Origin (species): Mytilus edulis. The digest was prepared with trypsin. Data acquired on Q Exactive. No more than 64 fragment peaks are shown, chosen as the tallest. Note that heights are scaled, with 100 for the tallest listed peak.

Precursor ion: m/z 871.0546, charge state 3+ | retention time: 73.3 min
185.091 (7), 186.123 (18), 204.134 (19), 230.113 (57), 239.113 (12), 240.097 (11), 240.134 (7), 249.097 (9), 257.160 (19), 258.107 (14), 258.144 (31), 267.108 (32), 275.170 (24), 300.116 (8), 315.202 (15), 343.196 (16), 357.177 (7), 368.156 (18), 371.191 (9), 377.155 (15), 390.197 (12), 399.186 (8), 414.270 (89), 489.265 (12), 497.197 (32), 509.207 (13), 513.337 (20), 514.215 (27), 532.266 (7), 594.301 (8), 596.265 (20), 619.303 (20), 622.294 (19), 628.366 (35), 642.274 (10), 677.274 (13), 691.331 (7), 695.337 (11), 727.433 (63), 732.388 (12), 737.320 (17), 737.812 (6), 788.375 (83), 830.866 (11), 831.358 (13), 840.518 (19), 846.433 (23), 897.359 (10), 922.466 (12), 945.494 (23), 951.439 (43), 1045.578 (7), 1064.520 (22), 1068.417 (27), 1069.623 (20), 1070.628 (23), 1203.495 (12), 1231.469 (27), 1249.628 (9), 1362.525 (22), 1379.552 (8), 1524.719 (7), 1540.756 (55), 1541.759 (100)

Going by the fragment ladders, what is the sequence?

Converting the precursor at m/z 871.0546 (3+) to neutral mass gives 2610.142 Da.

y ladder, starting at 19.018 for water plus a proton, read from the C-terminus:
y2 275.170: +256.152 = a gap that fits K + Q (order open)
y3 390.197: +115.027 = D
y4 489.265: +99.068 = V
y6 691.331: +202.066 = a gap that fits A + M, or D + S (order open)
y7 788.375: +97.044 = P
y8 951.439: +163.064 = Y
y9 1064.520: +113.081 = L/I
y10 1249.628: +185.108 = K(+57.02)
The last y ion falls 1361.52 short of MH+, which corresponds to a stretch that the mass alone does not identify

With a proton (1.007) as the starting point, the b ladder from the N-terminus reads:
b2 267.108: +266.101 = a gap that fits E + H (order open)
b4 509.207: +242.099 = a gap that fits N + Q (order open)
b5 622.294: +113.087 = L/I
b6 737.320: +115.026 = D
b7 897.359: +160.039 = C(+57.02)
b(n) 1068.417: +171.058 = a gap that fits G + N (order open)
b(n) 1231.469: +163.052 = Y
b(n) 1362.525: +131.056 = M

Together the steps give [gap 266.101][gap 242.099]LDC[Carbamidomethyl][gap 171.058]YMK[Carbamidomethyl]LYP[gap 202.066]VD[gap 256.152], with each open stretch written as its mass. Read L as L or I.

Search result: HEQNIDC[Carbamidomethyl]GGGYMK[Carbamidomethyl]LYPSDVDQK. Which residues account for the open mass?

Gap 266.101 -> HE (266.102)
Gap 242.099 -> QN (242.102)
Gap 171.058 -> GGG (171.064)
Gap 202.066 -> SD (202.059)
Gap 256.152 -> QK (256.154)
Peptide mass: 2610.148 Da (calculated).

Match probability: 0.90
Fragment assignments:
788.375 → y7
951.439 → y8
267.108 → b2
497.197 → b9-18^2
258.144 → y2-17
1231.469 → b11
1068.417 → b10
514.215 → int(PSDVD)
275.170 → y2
1362.525 → b12
1064.520 → y9
622.294 → b5
257.160 → y2-18
737.320 → b6
377.155 → b3-18
509.207 → b4
489.265 → y4
390.197 → y3
239.113 → a2
830.866 → b14^2
642.274 → int(PSDVDQ)
897.359 → b7
1249.628 → y10
249.097 → b2-18
300.116 → int(PSD)
594.301 → a5
399.186 → int(PSDV)
691.331 → y6